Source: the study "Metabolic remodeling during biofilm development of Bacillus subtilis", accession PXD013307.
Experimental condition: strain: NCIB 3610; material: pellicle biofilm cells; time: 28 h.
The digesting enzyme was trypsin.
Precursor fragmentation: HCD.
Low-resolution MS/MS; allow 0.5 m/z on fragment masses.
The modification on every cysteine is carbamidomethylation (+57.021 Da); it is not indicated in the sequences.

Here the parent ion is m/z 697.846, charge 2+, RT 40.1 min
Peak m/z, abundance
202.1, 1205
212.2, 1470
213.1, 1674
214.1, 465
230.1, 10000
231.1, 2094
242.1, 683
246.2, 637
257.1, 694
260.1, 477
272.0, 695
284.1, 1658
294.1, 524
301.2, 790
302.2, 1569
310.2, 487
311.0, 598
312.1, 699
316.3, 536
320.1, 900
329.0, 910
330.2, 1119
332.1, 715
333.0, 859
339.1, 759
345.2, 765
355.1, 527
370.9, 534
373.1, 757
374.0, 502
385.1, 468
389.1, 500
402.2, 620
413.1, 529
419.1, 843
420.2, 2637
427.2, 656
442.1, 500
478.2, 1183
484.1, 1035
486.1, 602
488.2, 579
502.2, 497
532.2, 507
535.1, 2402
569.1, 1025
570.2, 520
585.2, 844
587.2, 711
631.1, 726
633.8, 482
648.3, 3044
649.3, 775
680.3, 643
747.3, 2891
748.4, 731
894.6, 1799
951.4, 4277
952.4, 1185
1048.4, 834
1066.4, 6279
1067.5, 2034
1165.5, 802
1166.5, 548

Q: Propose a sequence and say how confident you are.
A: DNVDGFVIDSSVK
Confidence: 99%

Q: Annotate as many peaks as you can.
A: a2 = 202.1; b2-17 = 213.1; b2 = 230.1; y2 = 246.2; a3 = 301.2; b3-18 = 311.0; b3-17 = 312.1; b3 = 329.0; y3 = 333.0; y4-18 = 402.2; y4 = 420.2; b4-17 = 427.2; b5-17 = 484.1; y5 = 535.1; y6 = 648.3; y6 13C = 649.3; b7 or y7 = 747.3; y9 = 951.4; y9 13C = 952.4; y10-18 = 1048.4; y10 = 1066.4; y10 13C = 1067.5; y11 = 1165.5; y11 13C = 1166.5

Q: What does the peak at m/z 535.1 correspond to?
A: m/z: 535.1 | Ion: y5 | Description: the last 5 residues (DSSVK), charge 1+